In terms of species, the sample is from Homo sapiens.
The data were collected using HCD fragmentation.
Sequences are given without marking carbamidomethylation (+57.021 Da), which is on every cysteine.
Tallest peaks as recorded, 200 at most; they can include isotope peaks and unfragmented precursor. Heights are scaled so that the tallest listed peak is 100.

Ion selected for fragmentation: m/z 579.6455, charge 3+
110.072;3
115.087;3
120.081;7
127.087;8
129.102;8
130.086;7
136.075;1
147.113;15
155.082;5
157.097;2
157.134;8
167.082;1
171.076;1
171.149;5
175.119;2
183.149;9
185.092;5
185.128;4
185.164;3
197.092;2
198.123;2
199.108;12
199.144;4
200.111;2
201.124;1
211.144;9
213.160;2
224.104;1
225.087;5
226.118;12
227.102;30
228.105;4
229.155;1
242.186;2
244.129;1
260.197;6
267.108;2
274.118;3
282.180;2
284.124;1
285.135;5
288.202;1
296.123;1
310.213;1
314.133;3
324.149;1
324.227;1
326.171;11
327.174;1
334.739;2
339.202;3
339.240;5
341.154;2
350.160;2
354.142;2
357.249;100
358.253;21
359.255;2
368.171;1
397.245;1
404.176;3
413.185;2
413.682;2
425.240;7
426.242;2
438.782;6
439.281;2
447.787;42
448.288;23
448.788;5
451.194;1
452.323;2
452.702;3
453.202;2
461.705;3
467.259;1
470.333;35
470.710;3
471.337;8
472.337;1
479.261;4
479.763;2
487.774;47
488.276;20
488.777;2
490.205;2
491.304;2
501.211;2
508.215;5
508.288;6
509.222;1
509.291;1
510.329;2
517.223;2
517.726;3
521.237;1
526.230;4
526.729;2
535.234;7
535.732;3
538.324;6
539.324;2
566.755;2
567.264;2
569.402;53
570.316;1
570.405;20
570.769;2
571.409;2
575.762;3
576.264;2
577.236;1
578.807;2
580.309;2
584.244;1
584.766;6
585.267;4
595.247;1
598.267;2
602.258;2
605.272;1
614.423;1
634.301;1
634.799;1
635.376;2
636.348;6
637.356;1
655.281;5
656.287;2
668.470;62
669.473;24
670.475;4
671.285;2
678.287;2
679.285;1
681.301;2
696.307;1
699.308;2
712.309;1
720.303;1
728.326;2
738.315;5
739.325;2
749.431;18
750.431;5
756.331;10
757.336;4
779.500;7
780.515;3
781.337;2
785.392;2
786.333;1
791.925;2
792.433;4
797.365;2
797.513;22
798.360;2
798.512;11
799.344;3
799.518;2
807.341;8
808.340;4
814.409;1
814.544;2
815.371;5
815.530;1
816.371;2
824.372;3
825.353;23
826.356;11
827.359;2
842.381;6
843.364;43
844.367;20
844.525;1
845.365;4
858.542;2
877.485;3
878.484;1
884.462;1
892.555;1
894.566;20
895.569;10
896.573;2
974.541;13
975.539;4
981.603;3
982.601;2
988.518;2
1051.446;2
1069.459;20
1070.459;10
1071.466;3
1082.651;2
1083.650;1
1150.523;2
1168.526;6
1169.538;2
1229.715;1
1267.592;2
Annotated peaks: 110.072 (imm H), 120.081 (imm F), 127.087 (a2), 129.102 (y1-H2O), 130.086 (y1-NH3), 147.113 (y1), 155.082 (b2), 157.097 (PS-CO internal), 167.082 (PS-H2O internal), 171.149 (VV-CO internal), 183.149 (IP-CO internal), 185.092 (PS internal), 185.164 (VI-CO internal), 199.108 (PE-CO internal), 199.144 (VV internal), 200.111 (PE-CO internal iso1), 211.144 (IP internal), 213.160 (VI internal), 224.104 (b3-H2O), 227.102 (PE internal), 228.105 (PE internal iso1), 242.186 (y2-H2O), 260.197 (y2), 267.108 (Q(+0.98)H internal), 285.135 (HF internal), 296.123 (PSQ(+0.98)-H2O internal), 310.213 (VIP internal), 314.133 (PSQ(+0.98) internal), 324.227 (IPL internal), 326.171 (PEV internal), 327.174 (PEV internal iso1), 334.739 (y6++), 339.240 (y3-H2O), 354.142 (SQ(+0.98)H internal), 357.249 (y3), 358.253 (y3 iso1), 359.255 (y3 iso2), 425.240 (PEVV internal), 426.242 (PEVV internal iso1), 438.782 (y8-H2O++), 439.281 (y8-H2O++ iso1), 447.787 (y8++), 448.288 (y8++ iso1), 448.788 (y8++ iso2), 451.194 (PSQ(+0.98)H internal), 452.323 (y4-H2O), 461.705 (b9-H2O++), 470.333 (y4), 470.710 (b9++), 471.337 (y4 iso1), 472.337 (y4 iso2), 490.205 (b5-H2O), 491.304 (y9++), 501.211 (SQ(+0.98)HF internal), 508.215 (b5), 509.222 (b5 iso1), 526.230 (b10-H2O++), 526.729 (b10-H2O++ iso1), 535.234 (b10++), 535.732 (b10++ iso1), 538.324 (PEVVI internal), 539.324 (PEVVI internal iso1), 569.402 (y5), 570.405 (y5 iso1), 571.409 (y5 iso2), 575.762 (b11-H2O++), 576.264 (b11-H2O++ iso1), 584.766 (b11++), 585.267 (b11++ iso1), 634.301 (b12++), 634.799 (b12++ iso1), 635.376 (PEVVIP internal), 655.281 (b6), 656.287 (b6 iso1), 668.470 (y6), 669.473 (y6 iso1), 670.475 (y6 iso2), 699.308 (PSQ(+0.98)HFT internal), 738.315 (b7-H2O), 739.325 (b7-H2O iso1), 756.331 (b7), 757.336 (b7 iso1), 779.500 (y7-H2O), 791.925 (y14++), 792.433 (y14++ iso1), 797.513 (y7), 798.512 (y7 iso1), 799.518 (y7 iso2), 815.371 (a8), 816.371 (a8 iso1), 825.353 (b8-H2O), 826.356 (b8-H2O iso1), 827.359 (b8-H2O iso2), 843.364 (b8), 844.367 (b8 iso1), 845.365 (b8 iso2), 894.566 (y8), 895.569 (y8 iso1), 896.573 (y8 iso2), 981.603 (y9), 982.601 (y9 iso1), 1051.446 (b10-H2O), 1069.459 (b10), 1070.459 (b10 iso1), 1071.466 (b10 iso2), 1082.651 (y10), 1083.650 (y10 iso1), 1150.523 (b11-H2O), 1168.526 (b11), 1169.538 (b11 iso1), 1229.715 (y11), 1267.592 (b12)
Rank 1: GPSQ(+0.98)HFTSPEVVIPLK
Confidence in the match: 99%
Could also be: none close
PTMs: deamidation on Q4; Elemental formula: C80H125N19O24; Theoretical neutral mass: 1735.9145 Da; Mass error: +0.1 ppm; Observed mass: 1735.915 Da